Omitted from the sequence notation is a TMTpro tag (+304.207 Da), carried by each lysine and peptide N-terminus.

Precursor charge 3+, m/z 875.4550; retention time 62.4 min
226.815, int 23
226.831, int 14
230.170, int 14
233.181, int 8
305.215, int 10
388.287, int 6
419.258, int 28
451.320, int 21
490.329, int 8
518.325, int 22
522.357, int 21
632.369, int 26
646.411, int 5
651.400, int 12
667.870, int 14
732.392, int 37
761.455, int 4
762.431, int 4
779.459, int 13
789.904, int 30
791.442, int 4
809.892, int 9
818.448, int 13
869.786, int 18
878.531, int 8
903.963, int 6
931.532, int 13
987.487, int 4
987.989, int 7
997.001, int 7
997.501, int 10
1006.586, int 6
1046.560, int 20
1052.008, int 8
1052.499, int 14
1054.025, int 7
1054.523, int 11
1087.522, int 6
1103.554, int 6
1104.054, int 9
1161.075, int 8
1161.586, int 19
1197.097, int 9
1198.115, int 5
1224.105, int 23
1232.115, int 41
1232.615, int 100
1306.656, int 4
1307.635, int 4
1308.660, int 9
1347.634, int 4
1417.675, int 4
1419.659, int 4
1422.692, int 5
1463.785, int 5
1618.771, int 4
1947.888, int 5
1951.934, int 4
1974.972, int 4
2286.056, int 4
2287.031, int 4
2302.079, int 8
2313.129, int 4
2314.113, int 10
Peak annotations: 305.22: cleaved tag | 419.26: b1 | 451.32: y1 | 490.33: a2 | 518.33: b2 | 522.36: y2 | 632.37: b3 | 651.40: y3 | 667.87: y9 2+ | 732.39: y10 2+ | 761.46: y4-H2O | 762.43: y4-NH3 | 779.46: y4 | 789.90: y11 2+ | 809.89: b11 2+ | 818.45: b4 | 869.79: precursor-NH3 3+ | 878.53: y5 | 903.96: y13 2+ | 931.53: b5 | 987.49: b14 2+ | 987.99: y14-H2O 2+ | 997.00: y14 2+ | 997.50: y14 2+ isotope | 1006.59: y6 | 1046.56: b6 | 1052.01: b15 2+ | 1054.03: y15 2+ | 1054.52: y15 2+ isotope | 1087.52: b16 2+ | 1103.55: y16 2+ | 1104.05: y16 2+ isotope | 1161.59: b7 | 1463.79: y10 | 1618.77: b11 | 1974.97: y14-H2O
Peptide matches:
#1 NVNWLDDEGRDQVQEAK (confidence 99%)
Modifications: only the fixed ones; Molecular formula: C100[13C]14H180N28[15N]4O38; Intensity explained: 57%; Backbone bonds with an ion: 14 of 16; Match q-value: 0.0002; Measured neutral mass: 2623.343 Da; Order not fixed by the main ion series: G9-D11

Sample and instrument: For digestion, trypsin was used. MS instrument: Orbitrap Fusion Lumos.